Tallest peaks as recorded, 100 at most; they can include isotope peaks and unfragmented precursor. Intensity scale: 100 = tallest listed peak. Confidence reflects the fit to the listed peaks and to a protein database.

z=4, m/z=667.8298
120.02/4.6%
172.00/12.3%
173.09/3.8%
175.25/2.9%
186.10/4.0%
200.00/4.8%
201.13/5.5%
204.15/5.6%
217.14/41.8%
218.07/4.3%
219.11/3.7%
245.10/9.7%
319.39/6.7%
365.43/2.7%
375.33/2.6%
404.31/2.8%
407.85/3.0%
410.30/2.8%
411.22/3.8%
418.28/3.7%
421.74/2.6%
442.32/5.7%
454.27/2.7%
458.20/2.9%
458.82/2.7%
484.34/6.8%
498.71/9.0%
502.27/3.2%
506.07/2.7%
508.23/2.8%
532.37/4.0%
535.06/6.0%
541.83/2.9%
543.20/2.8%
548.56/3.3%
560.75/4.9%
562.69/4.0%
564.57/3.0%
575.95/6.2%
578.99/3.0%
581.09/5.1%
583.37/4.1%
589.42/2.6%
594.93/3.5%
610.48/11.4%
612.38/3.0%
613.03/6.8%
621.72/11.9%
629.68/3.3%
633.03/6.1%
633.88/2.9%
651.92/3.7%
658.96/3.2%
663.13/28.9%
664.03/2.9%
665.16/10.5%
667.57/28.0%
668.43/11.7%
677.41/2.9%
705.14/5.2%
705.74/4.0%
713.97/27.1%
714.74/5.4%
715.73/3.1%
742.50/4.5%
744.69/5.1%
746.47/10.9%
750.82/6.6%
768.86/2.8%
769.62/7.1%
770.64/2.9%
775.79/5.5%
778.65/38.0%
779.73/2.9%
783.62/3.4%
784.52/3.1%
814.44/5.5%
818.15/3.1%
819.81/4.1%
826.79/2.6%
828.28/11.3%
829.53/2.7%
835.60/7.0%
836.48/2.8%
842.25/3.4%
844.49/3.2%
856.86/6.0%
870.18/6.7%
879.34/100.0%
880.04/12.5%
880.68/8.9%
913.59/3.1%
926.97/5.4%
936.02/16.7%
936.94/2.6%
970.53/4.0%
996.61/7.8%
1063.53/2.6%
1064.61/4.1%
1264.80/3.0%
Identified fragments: 778.65 y15 2+ or y7 | 621.72 b12 2+ or y11 2+ | 828.28 y16 2+ | 665.16 y12 2+ | 498.71 b9-H2O 2+ | 120.02 immonium F | 842.25 b7 | 404.31 y4
Top hit: LVHGQC(+57.02)FATVGAVSNPDHM(+15.99)NISLGK
Probability correct: 0.95
Error: +0.1 ppm
Matched intensity: 13%
Measured neutral mass: 2667.290 Da
Stretches of unproven order: L1-F7, A8-T9, V10-V13, S14-I21, S22-K25

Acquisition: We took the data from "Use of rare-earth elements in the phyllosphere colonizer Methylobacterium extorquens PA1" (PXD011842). Sample species: Methylorubrum extorquens PA1. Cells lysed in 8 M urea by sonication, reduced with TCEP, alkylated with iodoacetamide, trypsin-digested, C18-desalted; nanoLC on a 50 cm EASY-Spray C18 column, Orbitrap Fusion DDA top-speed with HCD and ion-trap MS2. Experimental condition: strain: PA1; material: bacterial cells. For digestion, trypsin was used. For these measurements the instrument was Orbitrap Fusion and fragmentation was done by HCD. Fragment m/z values are accurate only to about 0.5.